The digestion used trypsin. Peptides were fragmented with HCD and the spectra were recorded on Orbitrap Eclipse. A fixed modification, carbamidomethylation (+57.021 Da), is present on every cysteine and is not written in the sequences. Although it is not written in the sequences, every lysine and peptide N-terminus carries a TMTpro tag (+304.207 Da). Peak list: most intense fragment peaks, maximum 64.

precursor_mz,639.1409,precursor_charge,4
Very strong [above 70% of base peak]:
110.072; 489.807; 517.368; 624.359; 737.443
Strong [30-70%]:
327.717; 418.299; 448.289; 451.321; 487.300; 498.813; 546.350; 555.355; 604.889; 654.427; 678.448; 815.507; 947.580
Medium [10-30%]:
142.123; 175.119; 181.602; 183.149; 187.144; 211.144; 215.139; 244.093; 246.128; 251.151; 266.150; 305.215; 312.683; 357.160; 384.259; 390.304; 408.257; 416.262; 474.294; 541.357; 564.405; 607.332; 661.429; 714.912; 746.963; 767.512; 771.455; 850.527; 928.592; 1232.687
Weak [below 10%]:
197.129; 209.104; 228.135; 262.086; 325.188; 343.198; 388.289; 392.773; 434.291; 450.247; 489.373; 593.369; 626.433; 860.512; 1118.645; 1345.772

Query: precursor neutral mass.
Neutral mass = 4 × (m/z − 1.00728) = 2552.534 Da.

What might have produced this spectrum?
LVHLQTLVLNGNPLLHAQLR
How sure: 0.99
Not ruled out: nothing close

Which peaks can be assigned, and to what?
y1 = 175.119, y3 = 416.262, y4 = 487.300, y5 = 624.359, y5^2 = 312.683, y6 = 737.443, y7 = 850.527, y8 = 947.580, y8^2 = 474.294, y10 = 1118.645, y11 = 1232.687, y12 = 1345.772, b1 = 418.299, b2 = 517.368, b3 = 654.427, b3^2 = 327.717, b4 = 767.512, b4^2 = 384.259, b5^2 = 448.289, b6^2 = 498.813, b7^2 = 555.355, b8^2 = 604.889, b9^2 = 661.429, b11^2 = 746.963, y5-NH3 = 607.332, b6-H2O^2 = 489.807, b7-H2O^2 = 546.350, a1 = 390.304, a2 = 489.373, a3 = 626.433, int(PL-CO) = 183.149, int(TL-CO) = 187.144, int(TL-H2O) = 197.129, int(HA) = 209.104, int(PL) = 211.144, int(TL) = 215.139, int(LN) = 228.135, int(HL) = 251.151, int(NPL) = 325.188, int(LQT) = 343.198, int(LHAQ) = 450.247, imm. H = 110.072, intact tag = 305.215

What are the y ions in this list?
y1, y3, y4, y5, y6, y7, y8, y10, y11 and y12.